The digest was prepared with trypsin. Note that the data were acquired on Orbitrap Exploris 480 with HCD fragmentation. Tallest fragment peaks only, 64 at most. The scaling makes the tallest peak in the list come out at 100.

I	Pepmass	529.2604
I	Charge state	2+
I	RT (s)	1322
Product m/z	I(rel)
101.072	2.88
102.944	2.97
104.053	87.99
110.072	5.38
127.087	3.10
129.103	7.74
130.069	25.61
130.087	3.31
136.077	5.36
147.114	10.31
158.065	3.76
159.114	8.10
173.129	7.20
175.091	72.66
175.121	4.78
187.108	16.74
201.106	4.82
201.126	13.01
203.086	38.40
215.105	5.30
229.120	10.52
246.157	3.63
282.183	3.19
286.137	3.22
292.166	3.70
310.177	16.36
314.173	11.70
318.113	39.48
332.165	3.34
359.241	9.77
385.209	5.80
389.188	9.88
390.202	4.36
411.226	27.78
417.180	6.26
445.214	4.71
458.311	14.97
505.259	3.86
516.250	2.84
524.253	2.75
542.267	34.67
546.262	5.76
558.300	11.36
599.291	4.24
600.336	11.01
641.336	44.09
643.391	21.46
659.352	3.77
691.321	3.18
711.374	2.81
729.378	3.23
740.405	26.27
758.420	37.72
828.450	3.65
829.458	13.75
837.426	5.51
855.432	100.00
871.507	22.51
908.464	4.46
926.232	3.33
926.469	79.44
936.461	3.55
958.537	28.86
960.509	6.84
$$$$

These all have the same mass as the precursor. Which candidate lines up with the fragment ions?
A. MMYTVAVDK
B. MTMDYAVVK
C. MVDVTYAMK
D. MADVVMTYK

D, which is MADVVMTYK.

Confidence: 99%
Matched peaks:
mz,ion
855.432,y7+
104.053,imm M
926.469,y8+
175.091,a2+
641.336,y5+
318.113,b3+
203.086,b2+
542.267,y4+
411.226,y3+
740.405,y6+
310.177,y2+
314.173,int DVV
147.114,y1+
389.188,a4+
129.103,y1-H2O+
417.180,b4+
385.209,int ADVV
837.426,y7-H2O+
136.077,imm Y
215.105,int DV
445.214,int DVVM
908.464,y8-H2O+
292.166,y2-H2O+
332.165,int VMT
130.087,y1-NH3+
516.250,b5+
524.253,y4-H2O+
Probable co-eluting peptide: VSLDNAVIAR, charge 2, m/z 529.31; its peaks: y1+ 175.121, b2+ 187.108, y2+ 246.157, y3+ 359.241, y4+ 458.311, y6+ 643.391, y7+ 758.420, y8+ 871.507, y9+ 958.537